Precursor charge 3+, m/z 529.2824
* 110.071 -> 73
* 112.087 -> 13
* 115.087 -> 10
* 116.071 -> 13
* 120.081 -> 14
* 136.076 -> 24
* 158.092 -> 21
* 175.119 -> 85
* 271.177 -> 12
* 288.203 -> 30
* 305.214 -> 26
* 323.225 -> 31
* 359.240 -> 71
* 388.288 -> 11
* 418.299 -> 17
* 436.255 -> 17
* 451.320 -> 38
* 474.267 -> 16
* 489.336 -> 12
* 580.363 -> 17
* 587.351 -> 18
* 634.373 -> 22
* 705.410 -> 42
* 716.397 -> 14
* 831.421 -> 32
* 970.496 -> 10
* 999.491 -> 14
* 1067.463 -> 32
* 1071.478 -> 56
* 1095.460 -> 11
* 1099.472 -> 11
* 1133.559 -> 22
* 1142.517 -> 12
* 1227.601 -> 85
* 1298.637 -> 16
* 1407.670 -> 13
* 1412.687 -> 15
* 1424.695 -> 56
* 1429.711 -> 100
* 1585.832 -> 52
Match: [+304.2071]-MYRDELDALR (99%)
Formula: C62[13C]7H113N17[15N]2O21S
Calculated mass: 1584.8255 Da
Intensity explained: 49%
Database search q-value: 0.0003
From protein: Coiled coil domain containing 88A (Ccdc88a, A0ABK0LW68)
Location: 307-316
Taxon: Rattus norvegicus
Annotated peaks: 175.119 [y(1)]; 288.203 [y(2)]; 359.240 [y(3)]; 474.267 [y(4)]; 587.351 [y(5)]; 716.397 [y(6)]; 831.421 [y(7)]; 436.255 [b(1)]; 999.491 [b(5)]; 1227.601 [b(7)]; 1298.637 [b(8)]; 158.092 [y(1)-NH3]; 271.177 [y(2)-NH3]; 970.496 [y(8)-NH3]; 1133.559 [y(9)-NH3]; 1585.832 [precursor]; 112.087 [immonium R-NH3]; 136.076 [immonium Y]; 305.214 [whole tag]

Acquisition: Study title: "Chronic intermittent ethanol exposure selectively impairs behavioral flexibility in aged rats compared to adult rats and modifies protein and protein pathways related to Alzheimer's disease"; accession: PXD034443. The sample was sourced from Rattus norvegicus. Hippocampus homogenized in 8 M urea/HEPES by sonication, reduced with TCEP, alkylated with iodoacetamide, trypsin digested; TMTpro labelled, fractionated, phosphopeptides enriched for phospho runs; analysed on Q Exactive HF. The sample: material: hippocampus; time: young adult (8 weeks old at start); tmt mix: ethanol gavage and water gavage rats; fraction: 19. Enzyme used for proteolysis: trypsin. The experiment used Q Exactive HF as its mass spectrometer.